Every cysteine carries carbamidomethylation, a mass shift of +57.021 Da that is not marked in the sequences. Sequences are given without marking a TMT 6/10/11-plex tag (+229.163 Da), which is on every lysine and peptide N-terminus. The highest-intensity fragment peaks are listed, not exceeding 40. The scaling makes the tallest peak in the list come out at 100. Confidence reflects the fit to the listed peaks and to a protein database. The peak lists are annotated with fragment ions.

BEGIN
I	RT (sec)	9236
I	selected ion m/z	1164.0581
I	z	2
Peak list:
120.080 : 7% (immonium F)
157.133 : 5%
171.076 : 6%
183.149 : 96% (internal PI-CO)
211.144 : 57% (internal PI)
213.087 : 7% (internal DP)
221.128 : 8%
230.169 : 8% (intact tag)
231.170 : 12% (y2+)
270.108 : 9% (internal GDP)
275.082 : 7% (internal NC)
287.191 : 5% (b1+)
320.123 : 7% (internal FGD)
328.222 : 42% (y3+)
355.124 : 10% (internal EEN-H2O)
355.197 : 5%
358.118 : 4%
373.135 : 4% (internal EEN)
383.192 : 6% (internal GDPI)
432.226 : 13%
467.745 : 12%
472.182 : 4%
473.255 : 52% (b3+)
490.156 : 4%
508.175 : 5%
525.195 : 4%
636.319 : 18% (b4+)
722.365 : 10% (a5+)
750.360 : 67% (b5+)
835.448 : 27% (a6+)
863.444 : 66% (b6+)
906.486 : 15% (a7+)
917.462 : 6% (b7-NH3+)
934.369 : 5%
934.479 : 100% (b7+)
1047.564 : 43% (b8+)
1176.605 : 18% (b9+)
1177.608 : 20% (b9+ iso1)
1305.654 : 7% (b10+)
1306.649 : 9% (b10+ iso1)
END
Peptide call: GADYNLAIEENCTFGDPIV (99%)
PTMs: only the fixed ones; Molecular formula: C99[13C]4H156N23[15N]O35S; Monoisotopic mass: 2326.0990 Da; Precursor mass error: +1.1 ppm; Explained intensity: 91%; Bond coverage: 11 of 18; Protein: cathepsin X (CTSZ, A0ABI7WAH0); Species: Felis catus

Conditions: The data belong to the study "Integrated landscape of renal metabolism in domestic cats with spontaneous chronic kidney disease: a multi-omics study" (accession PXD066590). Biological source: Felis catus. Experimental condition: material: kidney cortex. Proteins were cut into peptides with trypsin. Instrument of acquisition: Orbitrap Fusion Lumos.